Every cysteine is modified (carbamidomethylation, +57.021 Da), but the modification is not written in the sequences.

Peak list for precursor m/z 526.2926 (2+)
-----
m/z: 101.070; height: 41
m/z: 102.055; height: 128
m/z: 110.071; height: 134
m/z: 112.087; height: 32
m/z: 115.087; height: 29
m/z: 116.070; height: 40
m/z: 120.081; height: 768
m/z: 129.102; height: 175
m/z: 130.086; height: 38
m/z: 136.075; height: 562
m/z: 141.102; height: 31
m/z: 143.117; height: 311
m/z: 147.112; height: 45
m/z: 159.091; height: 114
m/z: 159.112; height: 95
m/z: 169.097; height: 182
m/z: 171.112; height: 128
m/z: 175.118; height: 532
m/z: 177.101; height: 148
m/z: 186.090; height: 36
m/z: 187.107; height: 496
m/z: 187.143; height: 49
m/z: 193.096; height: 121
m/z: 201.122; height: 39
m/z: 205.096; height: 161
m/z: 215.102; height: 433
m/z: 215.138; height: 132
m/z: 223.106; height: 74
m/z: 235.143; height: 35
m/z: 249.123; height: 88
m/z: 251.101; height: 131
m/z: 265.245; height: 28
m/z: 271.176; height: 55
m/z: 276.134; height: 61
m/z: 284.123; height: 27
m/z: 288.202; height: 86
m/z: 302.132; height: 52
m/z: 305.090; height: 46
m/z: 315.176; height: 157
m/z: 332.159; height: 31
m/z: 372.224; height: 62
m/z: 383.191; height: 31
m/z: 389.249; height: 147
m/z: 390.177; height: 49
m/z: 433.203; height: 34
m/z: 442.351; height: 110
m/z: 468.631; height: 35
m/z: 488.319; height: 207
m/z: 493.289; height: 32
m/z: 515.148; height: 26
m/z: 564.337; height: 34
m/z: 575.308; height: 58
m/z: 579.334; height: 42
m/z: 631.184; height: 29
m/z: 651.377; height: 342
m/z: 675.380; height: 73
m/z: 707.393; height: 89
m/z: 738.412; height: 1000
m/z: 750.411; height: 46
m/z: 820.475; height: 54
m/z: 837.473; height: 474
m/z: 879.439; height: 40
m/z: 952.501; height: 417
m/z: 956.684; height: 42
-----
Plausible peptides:
* VDVSYVTLR [99%]
PTMs: none
Calculated mass: 1050.5710 Da
Precursor error: -0.3 ppm
Share of listed intensity explained: 58%
Bond coverage: 8 of 8
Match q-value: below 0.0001
Source protein: DUF4097 domain-containing protein (HMPREF9195_00903, A0AA87NQZ9)
Residues whose order the peaks leave open: none
Peak assignments:
ion	m/z
imm R-NH3	112.087
imm Y	136.075
y_1	175.118
a_2	187.107
int. TL-CO	187.143
int. VT	201.122
b_2	215.102
int. TL	215.138
int. SY-CO	223.106
int. SY	251.101
y_2-NH3	271.176
int. DVS-H2O	284.123
y_2	288.202
int. DVS	302.132
y_3-NH3	372.224
b_4-H2O	383.191
y_3	389.249
y_4	488.319
y_5	651.377
y_6	738.412
y_7	837.473
y_8	952.501

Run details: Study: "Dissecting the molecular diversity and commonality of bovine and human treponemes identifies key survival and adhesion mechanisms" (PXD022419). Sample details: material: cell pellet. Cleaved with trypsin. MS used: Q Exactive.